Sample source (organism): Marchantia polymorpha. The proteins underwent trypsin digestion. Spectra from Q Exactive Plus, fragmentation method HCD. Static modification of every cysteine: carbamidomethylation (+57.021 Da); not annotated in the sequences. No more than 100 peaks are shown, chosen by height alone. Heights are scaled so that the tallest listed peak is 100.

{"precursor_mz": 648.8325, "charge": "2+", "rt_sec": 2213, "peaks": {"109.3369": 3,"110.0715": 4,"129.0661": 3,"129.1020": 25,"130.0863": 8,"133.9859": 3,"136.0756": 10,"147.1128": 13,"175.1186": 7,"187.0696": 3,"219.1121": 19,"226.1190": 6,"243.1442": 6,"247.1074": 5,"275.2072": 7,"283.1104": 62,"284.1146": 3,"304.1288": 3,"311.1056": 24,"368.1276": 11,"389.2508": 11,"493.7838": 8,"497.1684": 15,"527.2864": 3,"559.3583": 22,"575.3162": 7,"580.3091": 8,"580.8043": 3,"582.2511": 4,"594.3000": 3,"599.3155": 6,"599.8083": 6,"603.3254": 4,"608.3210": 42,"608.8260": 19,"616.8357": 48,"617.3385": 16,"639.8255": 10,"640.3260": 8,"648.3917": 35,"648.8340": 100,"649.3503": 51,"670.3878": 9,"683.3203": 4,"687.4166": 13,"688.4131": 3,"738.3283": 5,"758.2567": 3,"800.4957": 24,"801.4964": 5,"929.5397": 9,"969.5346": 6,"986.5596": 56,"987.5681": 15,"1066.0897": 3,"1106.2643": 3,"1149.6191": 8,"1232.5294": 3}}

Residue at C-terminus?
Lysine, i.e. K.

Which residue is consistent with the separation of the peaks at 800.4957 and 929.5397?
Gap: 129.0440 | Match: glutamate (E) | Residue mass: 129.0426

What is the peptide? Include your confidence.
M[+15.9949]YGELQGLNKK
Confidence in the match: almost certain, 99%
Lower-ranked matches: none found

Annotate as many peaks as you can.
* 147.1128 = y1
* 275.2072 = y2
* 389.2508 = y3
* 559.3583 = y5
* 687.4166 = y6
* 800.4957 = y7
* 929.5397 = y8
* 986.5596 = y9
* 493.7838 = y9++
* 1149.6191 = y10
* 575.3162 = y10++
* 311.1056 = b2
* 368.1276 = b3
* 497.1684 = b4
* 129.1020 = y1-H2O
* 130.0863 = y1-NH3
* 670.3878 = y6-NH3
* 969.5346 = y9-NH3
* 247.1074 = b2-CH4SO
* 304.1288 = b3-CH4SO
* 283.1104 = a2
* 616.8357 = precursor-CH4SO++
* 639.8255 = precursor-H2O++
* 648.8340 = precursor++
* 187.0696 = internal-GE
* 243.1442 = internal-NK
* 136.0756 = imm. Y
* 284.1146 = a2 isotope
* 617.3385 = precursor-CH4SO++ isotope
* 640.3260 = precursor-H2O++ isotope
* 801.4964 = y7 isotope
* 987.5681 = y9 isotope

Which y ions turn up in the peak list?
y1, y2, y3, y5, y6, y7, y8, y9 and y10.